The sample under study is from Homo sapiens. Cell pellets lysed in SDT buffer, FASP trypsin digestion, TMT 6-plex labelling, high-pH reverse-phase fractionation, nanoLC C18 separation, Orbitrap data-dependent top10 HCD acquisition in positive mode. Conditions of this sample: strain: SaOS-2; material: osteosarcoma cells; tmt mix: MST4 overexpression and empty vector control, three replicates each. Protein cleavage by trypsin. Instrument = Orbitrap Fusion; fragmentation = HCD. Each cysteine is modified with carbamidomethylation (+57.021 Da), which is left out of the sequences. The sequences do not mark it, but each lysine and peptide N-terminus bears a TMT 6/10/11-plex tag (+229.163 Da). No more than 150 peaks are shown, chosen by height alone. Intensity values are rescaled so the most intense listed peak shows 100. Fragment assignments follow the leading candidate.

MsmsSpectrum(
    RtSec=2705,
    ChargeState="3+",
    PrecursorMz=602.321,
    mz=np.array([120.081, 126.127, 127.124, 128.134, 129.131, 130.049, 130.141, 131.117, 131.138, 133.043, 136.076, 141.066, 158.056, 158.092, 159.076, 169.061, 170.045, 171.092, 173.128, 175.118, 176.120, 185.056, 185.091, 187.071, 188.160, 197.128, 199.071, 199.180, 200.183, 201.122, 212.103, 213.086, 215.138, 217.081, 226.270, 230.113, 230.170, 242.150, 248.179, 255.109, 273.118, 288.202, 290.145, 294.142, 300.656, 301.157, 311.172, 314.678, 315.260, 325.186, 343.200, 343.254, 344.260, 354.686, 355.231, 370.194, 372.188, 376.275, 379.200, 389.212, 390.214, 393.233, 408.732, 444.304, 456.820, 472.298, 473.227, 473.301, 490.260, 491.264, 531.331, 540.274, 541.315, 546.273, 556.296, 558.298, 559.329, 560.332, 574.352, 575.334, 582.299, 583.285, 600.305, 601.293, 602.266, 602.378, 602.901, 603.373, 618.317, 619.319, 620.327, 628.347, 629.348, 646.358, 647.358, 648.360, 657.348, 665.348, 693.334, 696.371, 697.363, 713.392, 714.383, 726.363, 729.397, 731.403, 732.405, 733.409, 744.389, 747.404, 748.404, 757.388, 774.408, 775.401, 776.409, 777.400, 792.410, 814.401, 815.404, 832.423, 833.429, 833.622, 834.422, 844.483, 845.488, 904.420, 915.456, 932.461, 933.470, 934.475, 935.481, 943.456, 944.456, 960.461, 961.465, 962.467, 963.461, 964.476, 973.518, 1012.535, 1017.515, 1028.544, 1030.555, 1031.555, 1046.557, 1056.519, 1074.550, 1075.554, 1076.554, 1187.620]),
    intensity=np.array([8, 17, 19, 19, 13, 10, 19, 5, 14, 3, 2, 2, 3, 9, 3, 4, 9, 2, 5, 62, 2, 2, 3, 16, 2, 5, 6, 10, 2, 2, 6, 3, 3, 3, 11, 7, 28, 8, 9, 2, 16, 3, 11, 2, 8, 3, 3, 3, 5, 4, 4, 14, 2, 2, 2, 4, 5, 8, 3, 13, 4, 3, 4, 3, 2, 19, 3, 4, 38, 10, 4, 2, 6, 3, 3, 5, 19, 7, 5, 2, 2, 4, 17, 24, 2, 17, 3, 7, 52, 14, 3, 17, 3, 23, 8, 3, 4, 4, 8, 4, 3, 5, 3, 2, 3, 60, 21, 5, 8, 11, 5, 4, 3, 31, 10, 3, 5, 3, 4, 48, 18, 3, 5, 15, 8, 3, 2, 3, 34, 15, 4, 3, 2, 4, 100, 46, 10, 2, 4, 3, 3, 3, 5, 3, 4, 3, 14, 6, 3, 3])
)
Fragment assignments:
175.12,y(1) +R
290.15,y(2) +D
389.21,y(3) +V
490.26,y(4) +T
618.32,y(5) +Q
731.40,y(6) +I
844.48,y(7) +I
973.52,y(8) +E
1030.56,y(9) +G
343.25,b(1) +L
472.30,b(2) +E
559.33,b(3) +S
646.36,b(4) +S
775.40,b(5) +E
832.42,b(6) +G
961.47,b(7) +E
1074.55,b(8) +I
1187.62,b(9) +I
158.09,y(1)-17
273.12,y(2)-17
372.19,y(3)-17
600.31,y(5)-18
300.66,y(5)-18^2
713.39,y(6)-18
714.38,y(6)-17
1012.54,y(9)-18
541.32,b(3)-18
628.35,b(4)-18
757.39,b(5)-18
814.40,b(6)-18
943.46,b(7)-18
315.26,a(1)
444.30,a(2)
531.33,a(3)
747.40,a(5)
933.47,a(7)
1046.56,a(8)
159.08,EG-28 internal
169.06,EG-18 internal
173.13,TV-28 internal
187.07,EG internal
199.07,ES-18 internal
201.12,TV internal
212.10,QT-18 internal
217.08,ES internal
230.11,QT internal
242.15,IQ internal
355.23,IIQ internal
230.17,cleaved tag
126.13,tag reporter
127.12,tag reporter
128.13,tag reporter
129.13,tag reporter
130.14,tag reporter
131.14,tag reporter
176.12,y(1) 13C
301.16,y(5)-18^2 13C
344.26,b(1) 13C
390.21,y(3) 13C
473.30,b(2) 13C
491.26,y(4) 13C
560.33,b(3) 13C
619.32,y(5) 13C
620.33,y(5) 13C2
629.35,b(4)-18 13C
647.36,b(4) 13C
648.36,b(4) 13C2
732.41,y(6) 13C
733.41,y(6) 13C2
748.40,a(5) 13C
776.41,b(5) 13C
833.43,b(6) 13C
845.49,y(7) 13C
934.48,a(7) 13C
935.48,a(7) 13C2
944.46,b(7)-18 13C
962.47,b(7) 13C
1031.56,y(9) 13C
1075.55,b(8) 13C
1076.55,b(8) 13C2
Top hit: LESSEGEIIQTVDR
Assignment confidence: firm, 99%
Mods: only the fixed ones
Share of listed intensity explained: 78%
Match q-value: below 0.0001
Source protein: Protein SCAF11 (SCAF11, Q99590)
Position in protein: 611-624
Protein's organism: Homo sapiens